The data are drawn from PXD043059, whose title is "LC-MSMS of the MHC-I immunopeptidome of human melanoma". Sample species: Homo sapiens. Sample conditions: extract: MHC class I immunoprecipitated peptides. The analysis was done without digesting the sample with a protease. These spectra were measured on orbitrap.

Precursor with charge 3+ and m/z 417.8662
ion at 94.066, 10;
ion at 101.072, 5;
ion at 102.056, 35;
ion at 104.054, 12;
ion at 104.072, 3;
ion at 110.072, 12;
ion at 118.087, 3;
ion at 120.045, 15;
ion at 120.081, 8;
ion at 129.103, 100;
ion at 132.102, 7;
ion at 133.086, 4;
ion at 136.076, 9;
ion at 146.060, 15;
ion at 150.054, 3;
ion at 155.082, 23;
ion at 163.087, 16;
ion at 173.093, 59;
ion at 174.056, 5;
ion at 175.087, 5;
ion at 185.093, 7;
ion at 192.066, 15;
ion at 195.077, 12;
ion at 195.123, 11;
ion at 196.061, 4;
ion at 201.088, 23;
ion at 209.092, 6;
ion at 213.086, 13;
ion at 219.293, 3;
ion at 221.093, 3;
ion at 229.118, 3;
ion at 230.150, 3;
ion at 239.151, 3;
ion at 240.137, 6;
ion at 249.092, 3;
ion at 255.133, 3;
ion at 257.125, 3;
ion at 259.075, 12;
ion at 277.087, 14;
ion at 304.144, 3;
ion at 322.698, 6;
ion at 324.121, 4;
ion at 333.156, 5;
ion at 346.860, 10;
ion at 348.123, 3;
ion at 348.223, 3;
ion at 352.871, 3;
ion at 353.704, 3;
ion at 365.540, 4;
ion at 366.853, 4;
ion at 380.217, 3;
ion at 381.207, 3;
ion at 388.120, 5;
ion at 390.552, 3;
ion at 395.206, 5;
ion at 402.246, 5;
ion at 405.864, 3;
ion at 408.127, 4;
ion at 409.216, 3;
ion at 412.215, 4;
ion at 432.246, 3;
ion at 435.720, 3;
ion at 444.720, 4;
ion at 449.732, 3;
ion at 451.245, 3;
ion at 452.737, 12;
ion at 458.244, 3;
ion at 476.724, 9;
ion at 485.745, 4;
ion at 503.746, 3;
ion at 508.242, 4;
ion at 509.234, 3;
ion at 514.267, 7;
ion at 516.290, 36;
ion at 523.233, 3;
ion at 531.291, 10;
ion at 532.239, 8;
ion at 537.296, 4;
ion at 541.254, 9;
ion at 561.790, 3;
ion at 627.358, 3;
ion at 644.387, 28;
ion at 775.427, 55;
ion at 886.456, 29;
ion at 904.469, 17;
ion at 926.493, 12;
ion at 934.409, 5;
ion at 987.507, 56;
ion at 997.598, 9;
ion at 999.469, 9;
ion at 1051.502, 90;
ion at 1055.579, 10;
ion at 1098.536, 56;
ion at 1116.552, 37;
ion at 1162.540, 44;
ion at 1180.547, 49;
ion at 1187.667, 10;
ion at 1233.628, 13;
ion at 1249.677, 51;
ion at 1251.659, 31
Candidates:
* AEM(ox)EMKNRQV 99%
Molecular formula: C49H86N16O18S2 | Calculated mass: 1250.5747 Da | Precursor mass error: +1.6 ppm | Share of listed intensity explained: 46% | Cleavages seen: 8 of 9 | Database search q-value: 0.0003 | Taxon: Homo sapiens
Fragment matches: 118.09: y_1 +V | 402.25: y_3 +RQ | 516.29: y_4 +N | 644.39: y_5 +K | 322.70: y_5++ | 775.43: y_6 +M | 904.47: y_7 +E | 452.74: y_7++ | 1051.50: y_8 +M(ox) | 1180.55: y_9 +E | 201.09: b_2 +AE | 348.12: b_3 +M(ox) | 229.12: y_2-NH3 | 627.36: y_5-NH3 | 886.46: y_7-H2O | 987.51: y_8-CH4SO | 1116.55: y_9-CH4SO | 1162.54: y_9-H2O | 173.09: a_2 | 408.13: M(ox)EM internal | 101.07: immonium Q | 102.06: immonium E | 104.05: immonium M